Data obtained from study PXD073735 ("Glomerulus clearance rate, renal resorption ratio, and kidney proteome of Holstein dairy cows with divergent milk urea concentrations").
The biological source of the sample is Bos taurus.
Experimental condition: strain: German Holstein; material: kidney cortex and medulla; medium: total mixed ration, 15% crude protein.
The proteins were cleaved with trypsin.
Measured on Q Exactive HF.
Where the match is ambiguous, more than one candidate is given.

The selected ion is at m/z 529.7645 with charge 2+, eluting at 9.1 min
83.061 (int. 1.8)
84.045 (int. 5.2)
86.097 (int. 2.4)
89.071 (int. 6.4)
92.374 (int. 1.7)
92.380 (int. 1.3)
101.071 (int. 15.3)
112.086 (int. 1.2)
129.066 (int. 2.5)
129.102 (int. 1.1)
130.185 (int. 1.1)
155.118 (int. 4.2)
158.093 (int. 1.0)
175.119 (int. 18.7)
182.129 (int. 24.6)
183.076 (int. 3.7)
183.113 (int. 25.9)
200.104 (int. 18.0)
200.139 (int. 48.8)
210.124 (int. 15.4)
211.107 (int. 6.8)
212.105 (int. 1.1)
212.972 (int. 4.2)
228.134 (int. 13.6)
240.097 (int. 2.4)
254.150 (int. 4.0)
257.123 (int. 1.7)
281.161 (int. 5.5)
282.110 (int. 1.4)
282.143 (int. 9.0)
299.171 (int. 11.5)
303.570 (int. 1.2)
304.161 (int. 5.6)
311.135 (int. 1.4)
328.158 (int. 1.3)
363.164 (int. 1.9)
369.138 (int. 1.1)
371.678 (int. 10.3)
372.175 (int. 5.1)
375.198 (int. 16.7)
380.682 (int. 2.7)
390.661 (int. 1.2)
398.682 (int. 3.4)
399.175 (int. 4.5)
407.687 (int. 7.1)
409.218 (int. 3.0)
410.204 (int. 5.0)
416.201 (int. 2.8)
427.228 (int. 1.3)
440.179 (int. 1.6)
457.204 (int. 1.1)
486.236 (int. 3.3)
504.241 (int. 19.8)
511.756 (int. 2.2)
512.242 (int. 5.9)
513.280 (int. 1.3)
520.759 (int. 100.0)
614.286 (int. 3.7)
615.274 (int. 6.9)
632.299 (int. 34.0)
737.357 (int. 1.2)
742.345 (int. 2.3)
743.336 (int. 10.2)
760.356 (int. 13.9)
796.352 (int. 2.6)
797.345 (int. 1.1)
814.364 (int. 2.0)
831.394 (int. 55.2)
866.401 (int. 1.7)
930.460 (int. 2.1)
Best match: QVAQQEAER
Confidence in the match: 99%
Other candidates: n/a
Error: -0.7 ppm | Explained intensity: 79% | Species: Bos taurus | Residues the ladder does not order: none
Matched peaks:
* 520.759 = p-H2O^2+
* 831.394 = y7
* 200.139 = a2
* 632.299 = y5
* 504.241 = y4
* 175.119 = y1
* 200.104 = int. AQ
* 375.198 = y3
* 210.124 = b2-H2O
* 101.071 = a1
* 760.356 = y6
* 228.134 = b2
* 299.171 = b3
* 371.678 = y6-H2O^2+
* 743.336 = y6-NH3
* 282.143 = b3-NH3
* 407.687 = y7-NH3^2+
* 615.274 = y5-NH3
* 211.107 = b2-NH3
* 304.161 = y2
* 281.161 = b3-H2O
* 84.045 = immonium E-H2O
* 410.204 = b4-NH3
* 614.286 = y5-H2O
* 409.218 = b4-H2O
* 416.201 = y7^2+
* 380.682 = y6^2+
* 742.345 = y6-H2O
* 930.460 = y8
* 814.364 = y7-NH3
* 257.123 = int. QQ
* 866.401 = b8-H2O
* 427.228 = b4
* 112.086 = immonium R-NH3
* 737.357 = b7-H2O
* 457.204 = int. AQQE
* 158.093 = y1-NH3